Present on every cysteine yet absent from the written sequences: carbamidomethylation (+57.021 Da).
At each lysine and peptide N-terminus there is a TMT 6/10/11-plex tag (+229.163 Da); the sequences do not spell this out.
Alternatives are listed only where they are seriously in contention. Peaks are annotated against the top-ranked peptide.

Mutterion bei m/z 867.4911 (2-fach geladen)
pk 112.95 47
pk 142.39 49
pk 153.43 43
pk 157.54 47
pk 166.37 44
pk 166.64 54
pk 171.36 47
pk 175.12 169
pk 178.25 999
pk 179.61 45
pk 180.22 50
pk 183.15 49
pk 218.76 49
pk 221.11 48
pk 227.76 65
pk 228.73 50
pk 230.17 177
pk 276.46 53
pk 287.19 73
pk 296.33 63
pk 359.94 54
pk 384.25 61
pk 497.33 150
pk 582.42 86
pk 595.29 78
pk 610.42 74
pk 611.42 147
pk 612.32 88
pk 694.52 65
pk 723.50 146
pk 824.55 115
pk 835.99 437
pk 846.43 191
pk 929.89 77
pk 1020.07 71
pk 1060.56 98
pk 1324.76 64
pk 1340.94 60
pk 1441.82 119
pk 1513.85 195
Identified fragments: 846.43 [y_8-CH4SO] | 230.17 [intact tag] | 175.12 [y_1] | 497.33 [b_3] | 723.50 [b_5] | 824.55 [b_6] | 1060.56 [y_10-CH4SO] | 612.32 [y_6-CH4SO] | 582.42 [a_4] | 610.42 [b_4] | 287.19 [b_1] | 384.25 [b_2]
Best hit: GPLILTPHPGEM[Oxidation]AR [firm, 99%]
Mods: oxidation on M12
Elemental formula: C74[13C]4H129N20[15N]O21S
Theoretical neutral mass: 1732.9497 Da
Explained intensity: 31%
Backbone bonds with an ion: 7 of 13
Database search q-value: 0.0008
Source protein: Bifunctional NAD(P)H-hydrate repair enzyme (nnrD, B8G279)
Protein positions: 384-397
Organism: Desulfitobacterium hafniense
Measured neutral mass: 1732.968 Da
Order taken from the database: P7-A13

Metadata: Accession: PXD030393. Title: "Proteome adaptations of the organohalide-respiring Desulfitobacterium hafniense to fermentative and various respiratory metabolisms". The sample was taken from Desulfitobacterium hafniense DCB-2. The sample: strain: DCB-2; material: cells; extract: OFF-Gel peptide fraction; fraction: 09. The proteins were cleaved with trypsin. Acquired on Orbitrap Fusion Lumos with HCD.